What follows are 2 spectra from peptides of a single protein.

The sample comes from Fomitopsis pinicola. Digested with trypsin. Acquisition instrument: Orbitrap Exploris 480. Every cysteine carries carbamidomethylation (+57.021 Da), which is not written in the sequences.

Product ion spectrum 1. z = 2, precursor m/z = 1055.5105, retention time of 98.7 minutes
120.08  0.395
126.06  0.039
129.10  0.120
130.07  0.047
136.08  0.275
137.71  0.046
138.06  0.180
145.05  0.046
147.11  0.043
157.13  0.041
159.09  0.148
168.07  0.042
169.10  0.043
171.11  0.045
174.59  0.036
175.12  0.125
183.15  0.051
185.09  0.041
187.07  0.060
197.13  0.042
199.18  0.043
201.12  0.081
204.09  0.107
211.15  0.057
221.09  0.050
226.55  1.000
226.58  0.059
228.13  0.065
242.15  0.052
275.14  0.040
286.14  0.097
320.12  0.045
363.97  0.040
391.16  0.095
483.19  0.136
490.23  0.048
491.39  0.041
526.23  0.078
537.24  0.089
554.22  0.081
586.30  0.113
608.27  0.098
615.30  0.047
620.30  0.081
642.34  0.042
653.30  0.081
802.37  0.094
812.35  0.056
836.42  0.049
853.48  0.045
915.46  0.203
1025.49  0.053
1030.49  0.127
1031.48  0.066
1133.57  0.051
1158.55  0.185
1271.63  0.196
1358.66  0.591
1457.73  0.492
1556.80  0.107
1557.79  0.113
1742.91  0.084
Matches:
1. YGFDAVVSLQDLSEFYTR (0.99)
Ion assignments:
m/z 1358.66: y(11)
m/z 1457.73: y(12)
m/z 120.08: imm. F
m/z 136.08: imm. Y
m/z 915.46: y(7)
m/z 1271.63: y(10)
m/z 1158.55: y(9)
m/z 483.19: b(4)
m/z 1030.49: y(8)
m/z 175.12: y(1)
m/z 586.30: y(4)
m/z 1556.80: y(13)
m/z 286.14: internal DAV
m/z 802.37: y(6)
m/z 653.30: b(6)
m/z 201.12: internal SL
m/z 554.22: b(5)
m/z 526.23: a(5)
m/z 187.07: internal DA
m/z 242.15: internal LQ
m/z 221.09: b(2)
m/z 171.11: internal AV
m/z 320.12: internal GFD

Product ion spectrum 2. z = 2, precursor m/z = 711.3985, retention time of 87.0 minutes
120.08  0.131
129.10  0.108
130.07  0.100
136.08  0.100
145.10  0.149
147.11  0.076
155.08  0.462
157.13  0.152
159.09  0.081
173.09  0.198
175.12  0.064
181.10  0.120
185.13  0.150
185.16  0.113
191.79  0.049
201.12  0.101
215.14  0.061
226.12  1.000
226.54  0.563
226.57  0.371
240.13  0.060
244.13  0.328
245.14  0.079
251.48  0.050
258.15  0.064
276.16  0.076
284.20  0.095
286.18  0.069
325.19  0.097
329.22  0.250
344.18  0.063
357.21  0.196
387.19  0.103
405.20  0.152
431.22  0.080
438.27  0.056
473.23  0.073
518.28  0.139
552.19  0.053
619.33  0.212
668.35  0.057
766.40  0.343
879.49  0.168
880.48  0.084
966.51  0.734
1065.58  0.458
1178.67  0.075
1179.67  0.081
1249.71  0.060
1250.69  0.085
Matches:
1. ATALVSLFTLEEK (0.99)
Ion assignments:
m/z 226.12: b(3)-H2O
m/z 966.51: y(8)
m/z 155.08: b(2)-H2O
m/z 1065.58: y(9)
m/z 766.40: y(6)
m/z 244.13: b(3)
m/z 329.22: a(4)
m/z 619.33: y(5)
m/z 173.09: b(2)
m/z 357.21: b(4)
m/z 879.49: y(7)
m/z 157.13: internal AL-CO
m/z 405.20: y(3)
m/z 185.13: internal AL
m/z 145.10: a(2)
m/z 518.28: y(4)
m/z 120.08: imm. F
m/z 129.10: y(1)-H2O
m/z 387.19: y(3)-H2O
m/z 201.12: internal SL
m/z 284.20: internal ALV
m/z 1179.67: y(10) iso1
m/z 147.11: y(1)
m/z 276.16: y(2)
m/z 1178.67: y(10)
m/z 286.18: internal TAL
m/z 258.15: y(2)-H2O
m/z 344.18: internal TLE
m/z 215.14: internal TL
m/z 1249.71: y(11)
m/z 438.27: b(5)-H2O

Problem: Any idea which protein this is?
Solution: xylan 1,4-beta-xylosidase (FOMPIDRAFT_85022, S8E7L3, Fomitopsis schrenkii).

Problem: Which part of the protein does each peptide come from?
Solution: ATALVSLFTLEEK (44-56), YGFDAVVSLQDLSEFYTR (214-231).

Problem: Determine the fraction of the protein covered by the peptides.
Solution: That is 31 of 759 residues, so 4%.